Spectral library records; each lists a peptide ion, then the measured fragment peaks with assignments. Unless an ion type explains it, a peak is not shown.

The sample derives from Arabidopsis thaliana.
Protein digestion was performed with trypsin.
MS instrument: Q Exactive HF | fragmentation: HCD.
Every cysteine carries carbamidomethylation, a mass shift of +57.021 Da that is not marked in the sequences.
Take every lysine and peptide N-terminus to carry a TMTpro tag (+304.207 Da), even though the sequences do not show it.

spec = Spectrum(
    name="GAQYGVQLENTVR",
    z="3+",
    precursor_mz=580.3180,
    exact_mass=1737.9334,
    mzs=[101.072, 102.056, 112.087, 136.076, 157.097, 158.093, 173.129, 175.119, 193.098, 198.088, 201.123, 214.155, 215.139, 216.098, 221.092, 225.124, 226.082, 228.135, 242.151, 243.134, 244.093, 257.161, 274.188, 285.156, 305.214, 327.130, 345.140, 358.209, 362.236, 375.235, 405.278, 421.230, 433.273, 472.251, 489.278, 533.337, 561.332, 600.311, 601.294, 618.321, 696.401, 724.396, 731.405, 764.388, 781.416, 841.453, 842.437, 852.492, 859.463, 880.485],
    intensities=[17, 5, 2, 100, 5, 6, 3, 34, 2, 2, 3, 4, 3, 3, 5, 3, 2, 5, 2, 3, 3, 4, 6, 2, 22, 4, 2, 3, 14, 6, 8, 7, 42, 6, 21, 14, 88, 5, 4, 29, 8, 15, 34, 5, 49, 7, 14, 4, 32, 6],
    ann=["immonium Q", "immonium E", "immonium R-NH3", "immonium Y", "GV internal", "y1-NH3", "TV-CO internal", "y1", "YG-CO internal", "NT-H2O internal", "TV internal", "QL-CO internal", "LE-CO internal", "NT internal", "YG internal", "LE-H2O internal", "EN-H2O internal", "VQ internal", "QL internal", "LE internal", "EN internal", "y2-NH3", "y2", "GVQ internal", "whole tag", "ENT-H2O internal", "ENT internal", "y3-NH3", "b1", "y3", "a2", "y7-H2O^2", "b2", "y4-NH3", "y4", "a3", "b3", "y5-H2O", "y5-NH3", "y5", "a4", "b4", "y6", "b5-NH3", "b5", "y7-H2O", "y7-NH3", "a6", "y7", "b6"]
)
Assignment confidence: 99%

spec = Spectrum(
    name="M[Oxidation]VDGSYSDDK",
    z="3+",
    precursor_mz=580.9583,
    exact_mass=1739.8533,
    mzs=[136.076, 305.214, 451.320, 452.250, 551.320, 566.346, 602.343, 666.346, 681.373, 723.365, 746.398, 768.407, 792.391, 810.399],
    intensities=[100, 21, 74, 10, 3, 8, 3, 3, 6, 3, 4, 5, 7, 7],
    ann=["immonium Y", "whole tag", "y1", "b1", "b2", "y2", "b3-CH4SO", "b3", "y3", "b4", "b5-CH4SO", "y4", "b5-H2O", "b5"]
)
Assignment confidence: 99%

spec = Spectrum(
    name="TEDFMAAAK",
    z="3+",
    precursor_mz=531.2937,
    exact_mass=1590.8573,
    mzs=[102.056, 104.053, 115.087, 120.081, 143.082, 175.090, 203.085, 261.682, 274.122, 305.214, 406.262, 451.320, 504.348, 522.357, 535.305, 593.394, 632.320, 650.331, 664.431, 769.405, 779.390, 795.477, 797.400, 900.444, 928.440, 999.476],
    intensities=[3, 55, 11, 62, 9, 3, 3, 2, 1, 9, 7, 47, 2, 39, 6, 21, 2, 100, 13, 15, 2, 1, 82, 2, 11, 2],
    ann=["immonium E", "immonium M", "AA-CO internal", "immonium F", "AA internal", "MA-CO internal", "MA internal", "y2^2", "MAA internal", "whole tag", "b1", "y1", "y2-H2O", "y2", "b2", "y3", "b3-H2O", "b3", "y4", "a4", "b4-H2O", "y5", "b4", "a5", "b5", "b6"]
)
Assignment confidence: 99%